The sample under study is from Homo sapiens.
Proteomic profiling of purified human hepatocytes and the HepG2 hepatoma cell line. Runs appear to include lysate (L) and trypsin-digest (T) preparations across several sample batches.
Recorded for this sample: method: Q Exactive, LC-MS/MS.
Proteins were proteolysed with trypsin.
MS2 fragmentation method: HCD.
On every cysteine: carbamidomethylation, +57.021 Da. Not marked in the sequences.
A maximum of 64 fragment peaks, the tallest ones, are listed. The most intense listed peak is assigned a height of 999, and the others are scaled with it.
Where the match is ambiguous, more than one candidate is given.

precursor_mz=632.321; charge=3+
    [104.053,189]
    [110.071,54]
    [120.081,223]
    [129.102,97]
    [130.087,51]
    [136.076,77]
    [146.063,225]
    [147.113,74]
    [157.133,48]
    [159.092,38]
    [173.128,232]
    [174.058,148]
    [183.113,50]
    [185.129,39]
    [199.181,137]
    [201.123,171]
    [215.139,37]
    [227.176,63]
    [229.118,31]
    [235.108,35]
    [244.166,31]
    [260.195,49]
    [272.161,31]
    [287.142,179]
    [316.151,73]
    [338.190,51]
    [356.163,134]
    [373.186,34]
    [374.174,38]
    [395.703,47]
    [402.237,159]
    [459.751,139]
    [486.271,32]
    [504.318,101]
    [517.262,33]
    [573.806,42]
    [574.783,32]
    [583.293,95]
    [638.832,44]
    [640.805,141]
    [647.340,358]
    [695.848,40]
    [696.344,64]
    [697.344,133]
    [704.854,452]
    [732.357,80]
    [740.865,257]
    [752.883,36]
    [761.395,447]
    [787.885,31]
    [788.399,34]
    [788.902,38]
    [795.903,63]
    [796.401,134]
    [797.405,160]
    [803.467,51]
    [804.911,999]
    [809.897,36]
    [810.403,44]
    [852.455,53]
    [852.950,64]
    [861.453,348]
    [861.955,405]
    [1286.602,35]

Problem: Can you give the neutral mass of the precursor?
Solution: With 1.00728 as the proton mass, (m/z − 1.00728) × 3 = 1893.941 Da.

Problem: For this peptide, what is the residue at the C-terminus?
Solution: K, that is, lysine.

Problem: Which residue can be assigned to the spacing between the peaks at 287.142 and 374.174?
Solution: gap=87.032; residue=serine (S); residue mass=87.032

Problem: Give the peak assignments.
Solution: 147.113 is y1+ | 803.467 is y6+ | 402.237 is y6++ | 459.751 is y7++ | 517.262 is y8++ | 573.806 is y9++ | 647.340 is y10++ | 704.854 is y11++ | 761.395 is y12++ | 804.911 is y13++ | 861.453 is y14++ | 174.058 is b1+ | 287.142 is b2+ | 374.174 is b3+ | 129.102 is y1-H2O+ | 130.087 is y1-NH3+ | 638.832 is y10-NH3++ | 695.848 is y11-H2O++ | 696.344 is y11-NH3++ | 752.883 is y12-NH3++ | 795.903 is y13-H2O++ | 796.401 is y13-NH3++ | 852.455 is y14-H2O++ | 356.163 is b3-H2O+ | 146.063 is a1+ | 173.128 is LS-CO internal | 183.113 is LS-H2O internal | 201.123 is LS internal | 229.118 is LD internal | 316.151 is SLD internal | 104.053 is Imm-M | 120.081 is Imm-F | 852.950 is y14-H2O++ isotope | 861.955 is y14++ isotope

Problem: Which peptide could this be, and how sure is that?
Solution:
1) (+42.01)-MLSLDFLDDVRRMNK, probability 99%

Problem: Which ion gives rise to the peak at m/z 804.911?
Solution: The peak at m/z 804.911 is the ion y13++, which here means the last 13 residues (SLDFLDDVRRMNK), charge 2+.

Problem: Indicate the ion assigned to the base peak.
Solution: The peak at m/z 804.911 belongs to y13++, i.e. the last 13 residues (SLDFLDDVRRMNK), charge 2+.

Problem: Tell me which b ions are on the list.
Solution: b1, b2 and b3.

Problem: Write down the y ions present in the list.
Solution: y1, y6, y7, y8, y9, y10, y11, y12, y13 and y14.